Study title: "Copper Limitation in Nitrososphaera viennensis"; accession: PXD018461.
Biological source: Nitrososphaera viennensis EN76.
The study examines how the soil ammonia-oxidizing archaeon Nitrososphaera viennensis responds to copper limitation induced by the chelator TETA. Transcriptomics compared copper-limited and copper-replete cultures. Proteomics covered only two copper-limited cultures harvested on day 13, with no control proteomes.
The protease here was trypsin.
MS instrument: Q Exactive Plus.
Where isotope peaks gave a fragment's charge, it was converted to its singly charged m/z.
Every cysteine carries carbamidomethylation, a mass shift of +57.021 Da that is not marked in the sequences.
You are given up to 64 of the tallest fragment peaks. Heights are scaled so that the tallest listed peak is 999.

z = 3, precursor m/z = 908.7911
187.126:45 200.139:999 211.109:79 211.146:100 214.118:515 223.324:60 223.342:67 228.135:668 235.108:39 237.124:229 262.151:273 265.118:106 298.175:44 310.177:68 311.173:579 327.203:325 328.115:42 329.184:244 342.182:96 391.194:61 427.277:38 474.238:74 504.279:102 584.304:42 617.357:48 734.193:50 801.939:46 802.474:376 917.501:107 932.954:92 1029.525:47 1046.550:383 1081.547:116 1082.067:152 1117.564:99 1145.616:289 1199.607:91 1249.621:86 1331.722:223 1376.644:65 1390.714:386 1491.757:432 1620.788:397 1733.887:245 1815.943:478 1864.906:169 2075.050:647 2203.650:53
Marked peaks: y2 +SR (262.151) | y3 +E (391.194) | y4 +L (504.279) | y5 +I (617.357) | y7 +GK (802.474) | y8 +D (917.501) | y9 +E (1046.550) | y10 +V (1145.616) | y12 +SV (1331.722) | y13 +C (1491.757) | y14 +E (1620.788) | y15 +L (1733.887) | y16 +M (1864.906) | y16^2 (932.954) | y18 +PI (2075.050) | y19^2 +S (1081.547) | b2 +NL (228.135) | b3 +T (329.184) | y9-17 (1029.525) | b2-17 (211.109) | b3-18 (311.173) | b4-18 (474.238) | b12-17 (1376.644) | a2 (200.139) | PI internal (211.146) | YA internal (235.108) | TY-28 internal (237.124) | TY internal (265.118) | SPI internal (298.175) | PIM internal (342.182)
Top candidate: NLTYASPIMLECSVVEDGKILESR
Confidence: 99%
Lower-ranked matches: none
PTMs: only the fixed ones
Theoretical neutral mass: 2723.3510 Da
Organism: Nitrososphaera viennensis
Residues whose order the peaks leave open: N1-L2, Y4-A5, P7-I8, S13-V14, G18-K19, S23-R24